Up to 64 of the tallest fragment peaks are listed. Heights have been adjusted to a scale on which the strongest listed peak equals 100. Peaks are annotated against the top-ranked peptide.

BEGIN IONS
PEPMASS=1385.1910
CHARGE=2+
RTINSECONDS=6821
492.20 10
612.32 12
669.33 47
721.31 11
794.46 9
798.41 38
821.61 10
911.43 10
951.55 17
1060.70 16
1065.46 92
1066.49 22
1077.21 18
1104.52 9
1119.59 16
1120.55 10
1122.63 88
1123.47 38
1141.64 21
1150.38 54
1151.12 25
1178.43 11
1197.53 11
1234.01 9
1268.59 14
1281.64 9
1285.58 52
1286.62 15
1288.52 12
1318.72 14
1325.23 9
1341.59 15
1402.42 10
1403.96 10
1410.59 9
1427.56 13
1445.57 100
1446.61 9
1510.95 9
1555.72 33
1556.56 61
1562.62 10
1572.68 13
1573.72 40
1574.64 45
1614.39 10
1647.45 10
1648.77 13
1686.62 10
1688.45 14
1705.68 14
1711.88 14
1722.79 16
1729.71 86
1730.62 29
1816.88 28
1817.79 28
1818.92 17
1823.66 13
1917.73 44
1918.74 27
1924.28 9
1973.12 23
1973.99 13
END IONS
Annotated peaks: 612.32 (y5+), 669.33 (y6+ +G), 798.41 (y7+ +E), 911.43 (y8+ +I), 1065.46 (y10+ +PG), 1122.63 (y11+ +G), 1285.58 (y12+ +Y), 1445.57 (y13+ +C(+57.02)), 1573.72 (y14+ +Q), 1729.71 (y16+ +GV), 1816.88 (y17+ +S), 1917.73 (y18+ +T), 1150.38 (y22++), 1104.52 (y11-H2O+), 1268.59 (y12-NH3+), 1427.56 (y13-H2O+), 1178.43 (b12-H2O+), 1686.62 (b16-H2O+), 1066.49 (y10+ M+1), 1123.47 (y11+ M+1), 1286.62 (y12+ M+1), 1446.61 (y13+ M+1), 1574.64 (y14+ M+1), 1730.62 (y16+ M+1), 1817.79 (y17+ M+1), 1918.74 (y18+ M+1)
Candidate peptides:
  LQVEPAVDTSGVQC(+57.02)YGPGIEGQGVFR(+6.02), 99%
Mods: carbamidomethylation on C14 and a heavy SILAC label on R26
Chemical formula: C114[13C]6H187N33O40S
Theoretical neutral mass: 2768.3535 Da
Share of listed intensity explained: 63%
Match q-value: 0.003
Organism: Homo sapiens
Neutral mass: 2768.367 Da
Stretches of unproven order: L1-E4, P5-D8, G11-V12, P17-G18, Q22-R26

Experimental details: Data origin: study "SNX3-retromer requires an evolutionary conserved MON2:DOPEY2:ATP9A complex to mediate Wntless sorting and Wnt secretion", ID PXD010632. The sample was prepared from Homo sapiens. Sample conditions: strain: RPE-1; material: cell lysate; extract: GFP nanotrap immunoprecipitation; silac channels: GFP (light), GFP-SNX3 (medium), GFP-SNX12 (heavy). Digestion was done with trypsin. The spectra come from LTQ Orbitrap Velos, and fragmentation was by CID. Fragment masses are of low resolution, good to about 0.5 m/z.